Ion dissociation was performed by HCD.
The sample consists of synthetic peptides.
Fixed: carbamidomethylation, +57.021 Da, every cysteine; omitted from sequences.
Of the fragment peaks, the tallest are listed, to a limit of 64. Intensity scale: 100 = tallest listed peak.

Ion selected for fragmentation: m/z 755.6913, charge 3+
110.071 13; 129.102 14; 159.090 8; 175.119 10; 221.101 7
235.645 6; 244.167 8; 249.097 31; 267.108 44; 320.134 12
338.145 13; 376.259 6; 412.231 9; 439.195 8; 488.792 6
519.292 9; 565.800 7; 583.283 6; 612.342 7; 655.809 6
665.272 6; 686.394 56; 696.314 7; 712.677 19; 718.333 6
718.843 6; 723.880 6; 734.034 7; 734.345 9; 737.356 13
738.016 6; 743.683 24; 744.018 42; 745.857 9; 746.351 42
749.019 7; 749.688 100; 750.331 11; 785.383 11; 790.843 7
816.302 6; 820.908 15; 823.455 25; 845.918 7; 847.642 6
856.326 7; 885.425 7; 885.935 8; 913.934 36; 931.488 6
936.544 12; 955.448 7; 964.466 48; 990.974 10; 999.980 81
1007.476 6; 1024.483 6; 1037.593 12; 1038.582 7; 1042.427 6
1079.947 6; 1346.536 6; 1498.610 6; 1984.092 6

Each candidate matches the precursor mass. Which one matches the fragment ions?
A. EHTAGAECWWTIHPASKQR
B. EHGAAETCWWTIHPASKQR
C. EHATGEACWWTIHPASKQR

Result: C, EHATGEACWWTIHPASKQR.

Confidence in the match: 0.99
Fragment ions: y1 175.119, y6 686.394, y7 823.455, y7²⁺ 412.231, y8 936.544, y9 1037.593, y9²⁺ 519.292, y10²⁺ 612.342, y12²⁺ 785.383, y13²⁺ 820.908, y14²⁺ 885.425, y15²⁺ 913.934, y16²⁺ 964.466, y17²⁺ 999.980, y18³⁺ 712.677, b2 267.108, b3 338.145, b4 439.195, b8 856.326, b11²⁺ 665.272, y16-H2O²⁺ 955.448, y17-H2O²⁺ 990.974, b2-H2O 249.097, b3-H2O 320.134, prec-H2O³⁺ 749.688, imm H 110.071, imm W 159.090